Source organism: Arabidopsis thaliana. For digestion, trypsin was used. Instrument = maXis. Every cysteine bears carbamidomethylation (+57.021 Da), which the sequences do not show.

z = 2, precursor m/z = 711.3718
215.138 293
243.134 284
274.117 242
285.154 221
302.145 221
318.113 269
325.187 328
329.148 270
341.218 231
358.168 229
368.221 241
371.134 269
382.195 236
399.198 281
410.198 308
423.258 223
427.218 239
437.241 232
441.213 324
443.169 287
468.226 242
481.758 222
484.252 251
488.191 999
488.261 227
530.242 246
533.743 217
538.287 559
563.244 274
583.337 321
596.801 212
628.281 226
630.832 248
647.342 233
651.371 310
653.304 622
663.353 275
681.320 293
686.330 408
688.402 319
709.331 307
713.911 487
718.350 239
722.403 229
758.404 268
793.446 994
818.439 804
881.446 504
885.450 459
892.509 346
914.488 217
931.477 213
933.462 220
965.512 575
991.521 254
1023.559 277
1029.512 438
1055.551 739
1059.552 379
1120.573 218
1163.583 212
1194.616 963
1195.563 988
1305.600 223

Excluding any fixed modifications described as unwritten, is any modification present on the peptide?
No, nothing to report.

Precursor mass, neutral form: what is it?
1420.729 Da, found by subtracting 1.00728 from the m/z and multiplying the difference by 2.

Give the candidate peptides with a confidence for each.
NLGNMVAALDLYK
How sure: 99%
Not ruled out: none

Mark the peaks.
{"y3": 423.258, "y4": 538.287, "y5": 651.371, "y6": 722.403, "y7": 793.446, "y8": 892.509, "y9": 1023.559, "y11": 1194.616, "b3": 285.154, "b4": 399.198, "b5": 530.242, "y10-NH3": 1120.573}

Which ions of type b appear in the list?
b3, b4 and b5.